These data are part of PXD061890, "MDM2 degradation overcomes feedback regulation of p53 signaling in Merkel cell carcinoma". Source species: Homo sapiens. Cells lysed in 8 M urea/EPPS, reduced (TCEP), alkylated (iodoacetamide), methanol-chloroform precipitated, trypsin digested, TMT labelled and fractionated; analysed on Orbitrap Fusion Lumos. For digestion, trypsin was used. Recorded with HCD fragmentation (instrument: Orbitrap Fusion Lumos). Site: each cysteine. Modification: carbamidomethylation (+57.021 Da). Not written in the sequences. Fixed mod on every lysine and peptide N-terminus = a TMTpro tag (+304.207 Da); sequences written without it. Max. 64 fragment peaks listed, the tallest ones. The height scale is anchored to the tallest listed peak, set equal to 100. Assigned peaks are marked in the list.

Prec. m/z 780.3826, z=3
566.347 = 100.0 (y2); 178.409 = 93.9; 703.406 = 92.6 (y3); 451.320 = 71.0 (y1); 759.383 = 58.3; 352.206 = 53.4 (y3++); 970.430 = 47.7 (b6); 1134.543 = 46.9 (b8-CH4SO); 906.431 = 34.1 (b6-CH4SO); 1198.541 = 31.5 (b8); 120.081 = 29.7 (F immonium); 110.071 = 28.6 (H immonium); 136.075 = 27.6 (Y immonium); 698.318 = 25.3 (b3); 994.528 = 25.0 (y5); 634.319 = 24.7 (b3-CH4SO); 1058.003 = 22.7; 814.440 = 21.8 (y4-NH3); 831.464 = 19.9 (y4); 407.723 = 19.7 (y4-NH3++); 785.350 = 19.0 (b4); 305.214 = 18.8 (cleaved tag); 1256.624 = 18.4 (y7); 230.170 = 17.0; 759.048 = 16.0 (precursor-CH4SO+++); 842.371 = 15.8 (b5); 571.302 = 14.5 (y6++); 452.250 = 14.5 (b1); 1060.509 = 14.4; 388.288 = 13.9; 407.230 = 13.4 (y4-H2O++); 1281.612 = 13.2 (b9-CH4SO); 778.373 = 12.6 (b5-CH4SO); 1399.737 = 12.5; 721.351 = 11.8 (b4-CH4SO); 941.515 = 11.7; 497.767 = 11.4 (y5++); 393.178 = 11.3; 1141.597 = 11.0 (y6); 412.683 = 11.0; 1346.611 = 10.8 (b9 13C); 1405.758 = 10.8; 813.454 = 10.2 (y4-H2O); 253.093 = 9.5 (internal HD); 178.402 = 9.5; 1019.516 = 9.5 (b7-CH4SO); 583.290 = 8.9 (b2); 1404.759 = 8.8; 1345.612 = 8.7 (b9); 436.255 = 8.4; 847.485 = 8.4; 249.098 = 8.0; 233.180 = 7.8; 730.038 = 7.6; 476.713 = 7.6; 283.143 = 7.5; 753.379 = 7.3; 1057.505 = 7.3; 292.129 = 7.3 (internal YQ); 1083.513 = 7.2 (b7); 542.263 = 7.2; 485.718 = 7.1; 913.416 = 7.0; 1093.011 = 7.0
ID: M[Oxidation]MDSGQIDFYQHDK
Match probability: 70%
Alternative assignments: MM[Oxidation]DSGQIDFYQHDK (prob. 30%)
The fragments leave the site open.
Protein match: Glucocorticoid modulatory element-binding protein 1 (GMEB1, Q9Y692)
Taxon: Homo sapiens